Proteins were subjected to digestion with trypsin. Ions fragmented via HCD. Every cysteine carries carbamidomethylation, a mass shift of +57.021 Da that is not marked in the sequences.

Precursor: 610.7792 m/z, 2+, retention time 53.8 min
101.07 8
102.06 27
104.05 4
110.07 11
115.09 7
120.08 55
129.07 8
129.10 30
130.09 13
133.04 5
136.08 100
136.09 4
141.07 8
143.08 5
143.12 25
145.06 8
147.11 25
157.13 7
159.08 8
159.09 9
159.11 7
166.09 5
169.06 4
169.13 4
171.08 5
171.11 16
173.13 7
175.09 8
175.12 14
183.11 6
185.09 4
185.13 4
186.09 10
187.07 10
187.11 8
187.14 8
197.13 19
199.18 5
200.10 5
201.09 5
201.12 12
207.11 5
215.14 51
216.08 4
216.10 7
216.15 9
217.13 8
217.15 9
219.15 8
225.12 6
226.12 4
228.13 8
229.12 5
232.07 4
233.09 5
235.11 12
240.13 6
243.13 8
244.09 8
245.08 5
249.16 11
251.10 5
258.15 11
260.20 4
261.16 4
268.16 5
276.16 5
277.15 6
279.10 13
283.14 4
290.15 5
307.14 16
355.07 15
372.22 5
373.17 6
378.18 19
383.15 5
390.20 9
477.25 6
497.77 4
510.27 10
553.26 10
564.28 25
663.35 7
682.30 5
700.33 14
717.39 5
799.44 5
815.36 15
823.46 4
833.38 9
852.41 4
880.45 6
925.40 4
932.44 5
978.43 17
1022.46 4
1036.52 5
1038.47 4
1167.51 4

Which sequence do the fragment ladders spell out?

The neutral mass calculated from the precursor m/z 610.7792 and charge 2+ is 1219.544 Da.

y series, C-terminal residue first, counted from water plus a proton (19.018):
y1 147.11: +128.09 = K
y2 276.16: +129.05 = E
y3 390.20: +114.04 = N
y4 553.26: +163.06 = Y
y5 700.33: +147.07 = F
y6 815.36: +115.03 = D
y7 978.43: +163.07 = Y
From the last y ion up to MH+: 242.12 = a mass that would fit E + L/I, or K + N, or N + Q

The steps fix [242.12]YDFYNEK, where a mass stands for residues that they leave open.

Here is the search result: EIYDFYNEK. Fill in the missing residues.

EI weighs 242.127, for the gap of 242.12.
The peptide's calculated mass is 1219.540 Da.

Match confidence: 0.99
Peak annotations: 136.08 Y immonium | 120.08 F immonium | 215.14 a2 | 129.10 y1-H2O | 102.06 a1 | 147.11 y1 | 978.43 y7 | 815.36 y6 | 700.33 y5 | 130.09 y1-NH3 | 258.15 y2-H2O | 553.26 y4 | 390.20 y3 | 243.13 b2 | 373.17 y3-NH3 | 225.12 b2-H2O | 276.16 y2